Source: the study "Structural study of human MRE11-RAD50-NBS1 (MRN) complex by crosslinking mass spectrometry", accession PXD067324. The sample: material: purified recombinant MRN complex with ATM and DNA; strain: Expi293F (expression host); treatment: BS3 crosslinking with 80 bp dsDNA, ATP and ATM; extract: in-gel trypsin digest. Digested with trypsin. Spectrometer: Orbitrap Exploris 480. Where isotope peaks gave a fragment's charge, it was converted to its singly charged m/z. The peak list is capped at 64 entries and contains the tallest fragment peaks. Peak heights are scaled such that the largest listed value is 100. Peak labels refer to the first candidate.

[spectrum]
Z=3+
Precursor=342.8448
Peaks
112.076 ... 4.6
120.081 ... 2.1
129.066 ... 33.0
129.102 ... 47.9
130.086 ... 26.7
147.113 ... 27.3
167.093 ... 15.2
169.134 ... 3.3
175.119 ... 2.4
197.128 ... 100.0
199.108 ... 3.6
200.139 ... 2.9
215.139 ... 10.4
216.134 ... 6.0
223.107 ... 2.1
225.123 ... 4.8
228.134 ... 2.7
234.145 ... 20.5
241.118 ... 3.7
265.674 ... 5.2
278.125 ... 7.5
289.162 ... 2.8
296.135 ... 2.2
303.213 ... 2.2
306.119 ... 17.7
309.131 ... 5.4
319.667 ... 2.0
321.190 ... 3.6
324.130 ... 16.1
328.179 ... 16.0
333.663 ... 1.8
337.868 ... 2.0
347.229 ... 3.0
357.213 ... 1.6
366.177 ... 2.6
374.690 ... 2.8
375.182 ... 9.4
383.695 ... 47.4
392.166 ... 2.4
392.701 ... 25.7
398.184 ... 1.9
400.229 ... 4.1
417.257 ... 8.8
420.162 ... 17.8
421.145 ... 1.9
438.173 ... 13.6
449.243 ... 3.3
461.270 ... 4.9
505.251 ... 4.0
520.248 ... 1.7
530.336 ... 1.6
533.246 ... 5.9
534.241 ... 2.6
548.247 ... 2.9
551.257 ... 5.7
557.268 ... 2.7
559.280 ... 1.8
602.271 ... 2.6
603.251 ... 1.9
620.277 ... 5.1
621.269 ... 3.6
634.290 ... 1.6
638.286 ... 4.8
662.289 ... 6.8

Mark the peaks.
y1-H2O 129.10 | y1-NH3 130.09 | y1 147.11 | a2 215.14 | y2-H2O 216.13 | b2-H2O 225.12 | y2 234.15 | y5-NH3++ 319.67 | y5++ 328.18 | y3 347.23 | y6-H2O++ 383.70 | y6++ 392.70 | int(EH[Carbamidomethyl]N-H2O) 420.16 | int(EH[Carbamidomethyl]N) 438.17 | y7++ 449.24 | y4 461.27 | b4-H2O 548.25 | int(IEH[Carbamidomethyl]N) 551.26 | b5-H2O 662.29

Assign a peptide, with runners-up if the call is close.
EIEH[Carbamidomethyl]NLSK
Conf.: 0.90
Alternatives: -

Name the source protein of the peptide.
DNA repair protein RAD50 (RAD50, Q92878), residues 257 to 264.